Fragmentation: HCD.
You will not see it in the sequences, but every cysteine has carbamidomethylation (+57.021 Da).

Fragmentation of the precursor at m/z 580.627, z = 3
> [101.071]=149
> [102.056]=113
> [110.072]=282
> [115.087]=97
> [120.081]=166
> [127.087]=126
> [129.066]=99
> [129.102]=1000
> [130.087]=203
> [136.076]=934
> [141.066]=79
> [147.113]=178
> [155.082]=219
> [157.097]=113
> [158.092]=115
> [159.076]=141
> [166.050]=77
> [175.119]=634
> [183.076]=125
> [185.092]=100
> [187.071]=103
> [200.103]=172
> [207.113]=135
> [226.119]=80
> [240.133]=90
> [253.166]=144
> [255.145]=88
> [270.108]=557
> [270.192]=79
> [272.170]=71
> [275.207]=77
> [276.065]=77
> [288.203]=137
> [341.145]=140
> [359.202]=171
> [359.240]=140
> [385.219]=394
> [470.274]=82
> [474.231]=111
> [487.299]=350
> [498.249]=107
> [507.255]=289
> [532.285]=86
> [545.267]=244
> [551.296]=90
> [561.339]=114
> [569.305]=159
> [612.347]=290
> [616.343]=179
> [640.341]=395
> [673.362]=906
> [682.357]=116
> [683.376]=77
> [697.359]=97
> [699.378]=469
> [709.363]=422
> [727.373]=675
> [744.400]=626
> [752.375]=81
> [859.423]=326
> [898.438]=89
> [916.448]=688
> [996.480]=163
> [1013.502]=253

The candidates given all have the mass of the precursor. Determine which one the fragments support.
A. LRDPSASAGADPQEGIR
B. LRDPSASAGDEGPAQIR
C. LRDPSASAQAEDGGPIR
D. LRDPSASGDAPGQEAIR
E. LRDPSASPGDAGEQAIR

E fits best. b and y ion matches: 10 for A, 10 for B, 9 for C, 12 for D and 17 for E.

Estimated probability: 0.99
Peak annotations: 175.119 y1, 288.203 y2, 359.240 y3, 487.299 y4, 616.343 y5, 673.362 y6, 744.400 y7, 859.423 y8, 916.448 y9, 1013.502 y10, 507.255 y10++, 270.192 b2, 385.219 b3, 569.305 b5, 640.341 b6, 727.373 b7, 996.480 b10, 158.092 y1-NH3, 470.274 y4-NH3, 898.438 y9-H2O, 498.249 y10-H2O++, 253.166 b2-NH3, 127.087 b2-NH3++, 551.296 b5-H2O, 709.363 b7-H2O, 612.347 a6, 699.378 a7, 129.066 internal AG, 141.066 internal SA-H2O, 155.082 internal PG, 157.097 internal PS-CO, 159.076 internal SA, 185.092 internal PS, 187.071 internal DA, 200.103 internal QA, 270.108 internal PGD, 341.145 internal PGDA, 101.071 immonium Q, 102.056 immonium E